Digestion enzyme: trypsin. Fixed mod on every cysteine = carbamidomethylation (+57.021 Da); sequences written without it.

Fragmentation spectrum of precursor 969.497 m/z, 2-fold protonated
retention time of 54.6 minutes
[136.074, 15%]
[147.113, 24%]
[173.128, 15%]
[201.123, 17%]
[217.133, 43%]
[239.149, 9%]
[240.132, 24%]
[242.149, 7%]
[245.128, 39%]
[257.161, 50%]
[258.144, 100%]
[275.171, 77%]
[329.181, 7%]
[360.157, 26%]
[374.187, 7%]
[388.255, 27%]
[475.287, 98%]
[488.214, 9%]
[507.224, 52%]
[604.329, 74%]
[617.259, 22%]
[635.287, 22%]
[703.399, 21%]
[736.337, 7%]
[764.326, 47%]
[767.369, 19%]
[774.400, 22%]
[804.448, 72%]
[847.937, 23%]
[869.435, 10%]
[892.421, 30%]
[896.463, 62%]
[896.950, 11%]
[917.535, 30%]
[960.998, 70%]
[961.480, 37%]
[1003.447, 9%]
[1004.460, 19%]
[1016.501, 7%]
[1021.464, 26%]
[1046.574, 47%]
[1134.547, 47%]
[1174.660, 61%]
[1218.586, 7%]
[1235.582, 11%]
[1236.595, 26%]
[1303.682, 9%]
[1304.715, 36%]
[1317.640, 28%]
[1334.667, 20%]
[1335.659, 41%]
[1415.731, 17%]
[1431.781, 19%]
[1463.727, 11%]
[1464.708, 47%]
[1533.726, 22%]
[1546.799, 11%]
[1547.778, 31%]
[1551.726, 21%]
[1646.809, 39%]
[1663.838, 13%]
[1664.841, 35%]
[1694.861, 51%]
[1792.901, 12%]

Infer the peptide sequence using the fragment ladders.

The precursor at m/z 969.497 with charge 2+ has a neutral mass of 1936.979 Da.

The y series is read from the C-terminus and starts from water plus a proton (19.018):
y1 147.113: +128.095 = K
y2 275.171: +128.058 = Q
y3 388.255: +113.084 = L/I
y4 475.287: +87.032 = S
y5 604.329: +129.042 = E
y6 703.399: +99.070 = V
y7 804.448: +101.049 = T
y8 917.535: +113.087 = L/I
y9 1046.574: +129.039 = E
y10 1174.660: +128.086 = K
y12 1431.781: +257.121 = possibly A + W, or E + K, or E + Q
y13 1546.799: +115.018 = D
Whole peptide (MH+) minus the last y ion: 391.19 = residues left unassigned

b series, read from the N-terminus, beginning at a proton (1.007):
b2 245.128: +244.121 = possibly F + P, or L/I + M
b4 507.224: +262.096 = possibly D + F, or M + M
b5 635.287: +128.063 = Q
b6 764.326: +129.039 = E
b7 892.421: +128.095 = K
b8 1021.464: +129.043 = E
b9 1134.547: +113.083 = L/I
b10 1235.582: +101.035 = T
b11 1334.667: +99.085 = V
b12 1463.727: +129.060 = E
b14 1663.838: +200.111 = possibly L/I + S, or T + V
The whole peptide (MH+ - H2O) lies 256.14 above the last b ion, matching possibly K + Q

Joining the ladders at b 245.128 and y 1546.799: 147.07 = F

Together the steps give [gap 244.121]FDQEKELTVESLQK, with each open stretch written as its mass. Mass does not tell L from I, so L stands for either.

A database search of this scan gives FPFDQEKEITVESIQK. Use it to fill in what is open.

244.121 = FP (calculated 244.121)
The peptide's calculated mass is 1936.978 Da.

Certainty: 99%
Fragment annotation: 258.144 y2-NH3+, 475.287 y4+, 275.171 y2+, 604.329 y5+, 804.448 y7+, 1174.660 y10+, 507.224 b4+, 257.161 y2-H2O+, 764.326 b6+, 1134.547 b9+, 1046.574 y9+, 217.133 a2+, 245.128 b2+, 1646.809 b14-NH3+, 892.421 b7+, 917.535 y8+, 1317.640 b11-NH3+, 388.255 y3+, 1021.464 b8+, 360.157 PFD internal, 147.113 y1+, 617.259 PFDQE internal, 1533.726 b13-NH3+, 635.287 b5+, 703.399 y6+, 1334.667 b11+, 1431.781 y12+, 767.369 b13-NH3++, 201.123 TV internal, 173.128 TV-CO internal, 1663.838 b14+, 1546.799 y13+, 1463.727 b12+, 1235.582 b10+, 488.214 PFDQ internal, 1003.447 b8-H2O+, 242.149 IQ internal, 329.181 SIQ internal, 374.187 b3-H2O+